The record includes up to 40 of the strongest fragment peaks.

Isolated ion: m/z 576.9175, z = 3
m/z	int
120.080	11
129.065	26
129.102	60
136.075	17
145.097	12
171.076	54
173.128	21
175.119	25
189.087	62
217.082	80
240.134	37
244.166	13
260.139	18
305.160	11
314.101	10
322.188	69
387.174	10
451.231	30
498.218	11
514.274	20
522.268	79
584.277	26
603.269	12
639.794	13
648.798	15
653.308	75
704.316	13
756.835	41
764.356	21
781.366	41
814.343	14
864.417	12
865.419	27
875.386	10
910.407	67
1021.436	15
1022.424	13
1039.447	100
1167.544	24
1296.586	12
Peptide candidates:
* TDSEEKEEQMAEFR	0.99
Theoretical neutral mass: 1727.7308 Da
Bond coverage: 12 of 13
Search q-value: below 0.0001
Taxon: Mus musculus
Peaks accounted for: 175.119 -> y1+; 322.188 -> y2+; 451.231 -> y3+; 522.268 -> y4+; 653.308 -> y5+; 781.366 -> y6+; 910.407 -> y7+; 1039.447 -> y8+; 1167.544 -> y9+; 584.277 -> y9++; 1296.586 -> y10+; 648.798 -> y10++; 756.835 -> y12++; 814.343 -> y13++; 217.082 -> b2+; 305.160 -> y2-NH3+; 1021.436 -> y8-H2O+; 1022.424 -> y8-NH3+; 639.794 -> y10-H2O++; 704.316 -> y11-H2O++; 189.087 -> a2+; 120.080 -> immonium F

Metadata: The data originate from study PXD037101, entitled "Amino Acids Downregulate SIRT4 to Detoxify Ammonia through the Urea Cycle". The biological source of the sample is Mus musculus. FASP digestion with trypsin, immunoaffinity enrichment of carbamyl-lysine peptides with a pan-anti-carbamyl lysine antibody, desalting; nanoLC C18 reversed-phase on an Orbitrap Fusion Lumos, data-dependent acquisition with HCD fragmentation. Sample conditions: material: liver; extract: carbamyl-lysine peptide immunoenrichment. Enzyme: trypsin. Data were collected with HCD fragmentation on Orbitrap Fusion Lumos.